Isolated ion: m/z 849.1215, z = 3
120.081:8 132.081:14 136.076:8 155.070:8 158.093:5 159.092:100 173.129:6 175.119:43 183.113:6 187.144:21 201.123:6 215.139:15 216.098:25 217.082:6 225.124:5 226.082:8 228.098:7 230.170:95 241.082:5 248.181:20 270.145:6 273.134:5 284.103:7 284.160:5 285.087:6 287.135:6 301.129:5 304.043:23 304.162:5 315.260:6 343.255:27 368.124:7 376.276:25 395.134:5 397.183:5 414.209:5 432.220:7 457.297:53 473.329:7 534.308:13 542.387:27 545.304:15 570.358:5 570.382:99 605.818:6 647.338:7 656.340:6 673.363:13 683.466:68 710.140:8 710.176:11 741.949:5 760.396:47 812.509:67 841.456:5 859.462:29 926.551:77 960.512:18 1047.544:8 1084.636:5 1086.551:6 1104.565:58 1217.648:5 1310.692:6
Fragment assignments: 175.119: y1+ | 304.162: y2+ | 432.220: y3+ | 545.304: y4+ | 673.363: y5+ | 760.396: y6+ | 859.462: y7+ | 960.512: y8+ | 1047.544: y9+ | 1104.565: y10+ | 1217.648: y11+ | 343.255: b1+ | 457.297: b2+ | 570.382: b3+ | 683.466: b4+ | 812.509: b5+ | 926.551: b6+ | 158.093: y1-NH3+ | 287.135: y2-NH3+ | 414.209: y3-H2O+ | 656.340: y5-NH3+ | 841.456: y7-H2O+ | 1086.551: y10-H2O+ | 1310.692: b9-H2O+ | 315.260: a1+ | 542.387: a3+ | 173.129: internal TV-CO | 183.113: internal TV-H2O | 187.144: internal TL-CO | 201.123: internal TV | 215.139: internal TL | 216.098: internal SQ | 217.082: internal DT | 273.134: internal NW-CO | 301.129: internal NW | 159.092: W immonium | 230.170: whole tag
Top hit: [TMT6plex]-LNLLENWDTLGSTVSQLQER [99%]
Mods: a TMT 6/10/11-plex tag on the N-terminus
Chemical formula: C108[13C]4H182N29[15N]O37
Mass error: +1.6 ppm
Explained intensity: 81%
Bond coverage: 17 of 19
Protein: Apolipoprotein A-I (Apoa1, Q00623)
Protein positions: 67-86
Species: Mus musculus
Observed mass: 2544.343 Da
Cleavage: one end was not made by the enzyme

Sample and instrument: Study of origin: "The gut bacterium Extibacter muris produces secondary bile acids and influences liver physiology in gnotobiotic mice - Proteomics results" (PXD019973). Organism of origin: Mus musculus. Liver lysed in urea/CHAPS buffer, desalted, TMT-10-plex labelled; nano-UPLC (C18, 150 min gradient) on Q Exactive HF; search against mouse UniProt in ProteomeDiscoverer 2.2. Protease: trypsin. Spectra were acquired on Q Exactive HF.